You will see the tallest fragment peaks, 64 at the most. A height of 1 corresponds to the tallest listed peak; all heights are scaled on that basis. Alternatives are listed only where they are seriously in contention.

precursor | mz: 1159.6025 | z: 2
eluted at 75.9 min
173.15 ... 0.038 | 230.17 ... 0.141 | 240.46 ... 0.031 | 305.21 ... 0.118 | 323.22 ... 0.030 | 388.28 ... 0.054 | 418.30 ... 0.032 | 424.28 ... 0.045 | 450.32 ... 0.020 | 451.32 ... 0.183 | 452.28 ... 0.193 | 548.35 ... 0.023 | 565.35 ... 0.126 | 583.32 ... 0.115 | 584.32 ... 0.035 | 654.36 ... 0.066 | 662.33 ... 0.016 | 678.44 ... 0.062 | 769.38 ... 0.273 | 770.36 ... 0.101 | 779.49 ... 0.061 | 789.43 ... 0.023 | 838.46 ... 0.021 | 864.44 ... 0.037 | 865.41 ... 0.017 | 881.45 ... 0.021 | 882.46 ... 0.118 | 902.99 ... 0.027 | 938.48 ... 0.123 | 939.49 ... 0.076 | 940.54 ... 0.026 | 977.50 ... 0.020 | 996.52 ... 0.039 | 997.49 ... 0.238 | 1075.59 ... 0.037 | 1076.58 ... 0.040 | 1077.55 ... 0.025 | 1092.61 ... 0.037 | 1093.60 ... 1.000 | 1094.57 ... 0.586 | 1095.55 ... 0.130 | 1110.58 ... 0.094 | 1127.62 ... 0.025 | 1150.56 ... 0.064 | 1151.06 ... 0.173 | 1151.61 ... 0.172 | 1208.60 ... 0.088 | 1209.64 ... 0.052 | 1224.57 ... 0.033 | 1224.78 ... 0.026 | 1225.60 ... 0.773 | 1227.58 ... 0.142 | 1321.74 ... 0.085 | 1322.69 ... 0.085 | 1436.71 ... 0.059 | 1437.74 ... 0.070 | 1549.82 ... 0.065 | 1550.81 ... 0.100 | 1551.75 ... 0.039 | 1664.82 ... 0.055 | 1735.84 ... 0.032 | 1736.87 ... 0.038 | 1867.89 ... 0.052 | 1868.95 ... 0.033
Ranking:
1) [TMTpro]-FMADIDLDPGC[Carbamidomethyl]TLNK[TMTpro]: 0.90
Mods: a TMTpro tag on the N-terminus, carbamidomethylation on C11 and a TMTpro tag on K15
Formula: C89[13C]14H166N20[15N]4O31S2
Calculated mass: 2317.1943 Da
Precursor mass error: -1.7 ppm
Share of listed intensity explained: 61%
Bonds covered: 13 of 14
Taxon: Homo sapiens
Neutral mass: 2317.190 Da
Order not fixed by the main ion series: G10-C11
Assignments: y(1) +K[TMTpro] = 451.32, y(2) +N = 565.35, y(3) +L = 678.44, y(4) +T = 779.49, y(6) +GC[Carbamidomethyl] = 996.52, y(7) +P = 1093.60, y(8) +D = 1208.60, y(10) +DL = 1436.71, y(11) +I = 1549.82, y(12) +D = 1664.82, b(1) +[TMTpro]-F = 452.28, b(2) +M = 583.32, b(3) +A = 654.36, b(4) +D = 769.38, b(5) +I = 882.46, b(6) +D = 997.49, b(7) +L = 1110.58, b(8) +D = 1225.60, b(14) = 1867.89, y(7)-H2O = 1075.59, y(7)-NH3 = 1076.58, b(5)-H2O = 864.44, b(13)-H2O = 1735.84, a(1) = 424.28, prec-NH3^2 = 1151.06, intact tag = 305.21

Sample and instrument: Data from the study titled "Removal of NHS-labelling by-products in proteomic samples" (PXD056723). Species listed for the study: Homo sapiens and Bos taurus. Sample details: strain: Expi293; material: cell line tryptic peptides; treatment: Tris quench. The protein sample was treated with trypsin for digestion. Fragmentation: HCD; instrument: Orbitrap Ascend.